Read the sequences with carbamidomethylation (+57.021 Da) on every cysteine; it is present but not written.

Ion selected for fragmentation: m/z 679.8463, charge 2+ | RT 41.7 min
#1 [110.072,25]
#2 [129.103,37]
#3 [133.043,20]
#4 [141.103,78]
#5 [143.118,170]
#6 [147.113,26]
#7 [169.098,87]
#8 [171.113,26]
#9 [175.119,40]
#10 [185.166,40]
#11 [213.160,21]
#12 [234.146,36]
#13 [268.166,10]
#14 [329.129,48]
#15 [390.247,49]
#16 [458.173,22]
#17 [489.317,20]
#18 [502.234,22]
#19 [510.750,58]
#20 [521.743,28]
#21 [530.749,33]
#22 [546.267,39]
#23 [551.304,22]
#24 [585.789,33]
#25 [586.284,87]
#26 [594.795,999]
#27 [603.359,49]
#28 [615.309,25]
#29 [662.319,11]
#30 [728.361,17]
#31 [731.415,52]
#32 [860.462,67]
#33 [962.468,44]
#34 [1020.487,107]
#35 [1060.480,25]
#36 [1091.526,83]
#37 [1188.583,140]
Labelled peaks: [(129.10, "y1-H2O"), (133.04, "imm. C(cam)"), (141.10, "internal PA-CO"), (143.12, "a2"), (147.11, "y1"), (169.10, "internal PA"), (171.11, "b2"), (268.17, "b3"), (329.13, "internal PAC"), (390.25, "y3"), (458.17, "internal PACE"), (489.32, "y4"), (502.23, "y8-NH3++"), (510.75, "y8++"), (546.27, "y9++"), (585.79, "y10-H2O++"), (586.28, "y10-NH3++"), (594.80, "y10++"), (603.36, "y5"), (731.42, "y6"), (860.46, "y7"), (1020.49, "y8"), (1091.53, "y9"), (1188.58, "y10")]
Likeliest peptide: GIPACEQNVSRK
Match confidence: 99%
Competing matches: -
Mods: only the fixed ones
Calculated mass: 1357.6772 Da
Mass error: +0.6 ppm
Matched intensity: 86%
Cleavages seen: 9 of 11
Organism: Homo sapiens
Order not fixed by the main ion series: G1-I2, S10-R11

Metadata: The sample was taken from Homo sapiens. Precursor fragmentation: HCD.